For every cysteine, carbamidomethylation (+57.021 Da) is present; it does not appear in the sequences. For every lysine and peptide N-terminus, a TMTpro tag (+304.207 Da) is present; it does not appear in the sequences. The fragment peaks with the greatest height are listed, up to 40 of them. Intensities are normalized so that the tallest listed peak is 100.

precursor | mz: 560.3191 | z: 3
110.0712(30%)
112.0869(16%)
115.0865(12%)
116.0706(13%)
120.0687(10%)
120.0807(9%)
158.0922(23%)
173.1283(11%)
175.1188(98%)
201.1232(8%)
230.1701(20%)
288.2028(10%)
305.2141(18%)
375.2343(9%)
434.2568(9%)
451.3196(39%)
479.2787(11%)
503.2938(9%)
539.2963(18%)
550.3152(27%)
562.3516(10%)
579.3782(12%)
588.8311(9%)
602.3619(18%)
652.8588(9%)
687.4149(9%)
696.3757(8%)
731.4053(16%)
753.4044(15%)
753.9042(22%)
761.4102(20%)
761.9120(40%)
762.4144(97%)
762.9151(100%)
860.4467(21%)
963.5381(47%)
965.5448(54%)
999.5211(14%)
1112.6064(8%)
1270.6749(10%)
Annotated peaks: y1 (175.1188); y2 (288.2028); y3 (375.2343); y4 (503.2938); y5 (602.3619); y6 (731.4053); y7 (860.4467); b2 (479.2787); b3 (550.3152); b7²⁺ (539.2963); b8²⁺ (588.8311); b9²⁺ (652.8588); b10²⁺ (696.3757); y1-NH3 (158.0922); y8-NH3 (999.5211); y9-NH3 (1112.6064); y11-NH3 (1270.6749); immonium R-NH3 (112.0869); intact tag (305.2141)
Interpretation: SSALREEVQSLR
Certainty: 99%
Theoretical neutral mass: 1677.9334 Da; Precursor error: +1.2 ppm; Share of listed intensity explained: 38%; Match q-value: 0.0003; Protein's organism: Homo sapiens; Observed mass: 1677.935 Da

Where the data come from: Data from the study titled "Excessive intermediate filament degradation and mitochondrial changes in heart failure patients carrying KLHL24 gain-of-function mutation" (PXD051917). Source species: Homo sapiens. Digestion was done with trypsin. Instrument and fragmentation method: Orbitrap Exploris 480, HCD.